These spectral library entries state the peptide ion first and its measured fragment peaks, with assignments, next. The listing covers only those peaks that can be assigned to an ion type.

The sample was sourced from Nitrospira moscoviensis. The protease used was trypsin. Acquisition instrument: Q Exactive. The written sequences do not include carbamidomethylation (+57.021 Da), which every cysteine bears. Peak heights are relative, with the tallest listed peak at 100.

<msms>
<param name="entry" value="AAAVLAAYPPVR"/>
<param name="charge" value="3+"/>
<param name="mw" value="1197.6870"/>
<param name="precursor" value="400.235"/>
<Mz>86.0966 115.0864 136.0752 143.0814 143.1172 157.1324 169.1322 171.1119 175.1187 185.1273 197.1277 214.1170 234.6491 256.1646 371.2389 426.2664 468.2883 497.3025</Mz>
<ab>69 14 100 10 9 6 5 6 27 8 6 13 20 5 16 5 44 7</ab>
<ann>"imm L/I" "a2" "imm Y" "b2" "internal AV-CO" "internal LA-CO" "internal PV-CO" "internal AV" "y1" "internal LA" "internal PV" "b3" "y4^2" "internal LAA" "y3" "b5" "y4" "b6"</ann>
</msms>
P(correct): 99%

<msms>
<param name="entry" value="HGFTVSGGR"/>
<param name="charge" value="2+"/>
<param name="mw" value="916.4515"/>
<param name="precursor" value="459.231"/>
<Mz>72.0813 110.0710 158.0918 167.0916 175.1181 195.0869 306.1542 324.1433 576.3090 723.3695 780.3908</Mz>
<ab>18 100 8 6 39 24 5 8 6 6 18</ab>
<ann>"imm V" "imm H" "y1-NH3" "a2" "y1" "b2" "b6-H2O^2" "b3-H2O" "y6" "y7" "y8"</ann>
</msms>
P(correct): 99%

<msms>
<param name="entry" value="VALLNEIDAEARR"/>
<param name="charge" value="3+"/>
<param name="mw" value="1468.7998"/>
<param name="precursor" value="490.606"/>
<Mz>112.0870 143.1173 157.1326 171.1120 175.1184 185.1276 199.1795 201.6314 227.1739 228.1330 244.0915 284.1953 301.6707 341.2167 357.1742 359.1843 385.2320 402.2542 415.7254 480.2455 528.7557 537.2651 593.8096 602.3358 650.3532 685.8700 700.3325 717.3557</Mz>
<ab>15 91 64 95 54 42 30 12 10 20 90 22 70 28 18 10 10 12 29 14 20 88 100 33 76 57 24 13</ab>
<ann>"imm R-NH3" "a2" "internal AL-CO" "b2" "y1" "internal AL" "internal LL-CO" "y3^2" "internal LL" "internal LN" "internal NE" "b3" "y5^2" "internal LLN" "internal LNE" "y6^2" "y3-NH3" "y3" "y7^2" "y8^2" "y9-NH3^2" "y9^2" "y10^2" "y5" "y11^2" "y12^2" "y6-NH3" "y6"</ann>
</msms>
P(correct): 99%

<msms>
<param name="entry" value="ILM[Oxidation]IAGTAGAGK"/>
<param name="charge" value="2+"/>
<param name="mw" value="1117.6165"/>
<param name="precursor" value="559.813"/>
<Mz>84.0809 86.0966 104.0533 129.1018 147.1122 199.1798 227.1757 275.1691 332.1902 632.3304 745.4139</Mz>
<ab>26 100 14 47 11 37 16 12 11 31 14</ab>
<ann>"imm K-NH3" "imm L/I" "imm M" "y1-H2O" "y1" "a2" "b2" "y3" "y4" "y8" "y9"</ann>
</msms>
P(correct): 99%

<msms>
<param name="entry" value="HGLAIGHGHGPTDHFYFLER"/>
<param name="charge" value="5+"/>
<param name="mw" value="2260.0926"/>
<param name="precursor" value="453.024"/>
<Mz>158.0909 167.0914 175.1183 195.0869 252.1065 287.1342 290.1602 294.1554 304.1603 308.1697 379.2068 417.2422 463.2225 564.3115 616.7961 625.8000 626.3022 727.3732 874.4387</Mz>
<ab>14 27 86 87 10 13 32 12 26 58 100 37 12 85 12 45 48 76 34</ab>
<ann>"y1-NH3" "a2" "y1" "b2" "internal GHG" "y2-NH3" "b3-H2O" "b9^3" "y2" "b3" "b4" "y3" "b14^3" "y4" "b13-H2O^2" "b13^2" "b13^2 M+1" "y5" "y6"</ann>
</msms>
P(correct): 99%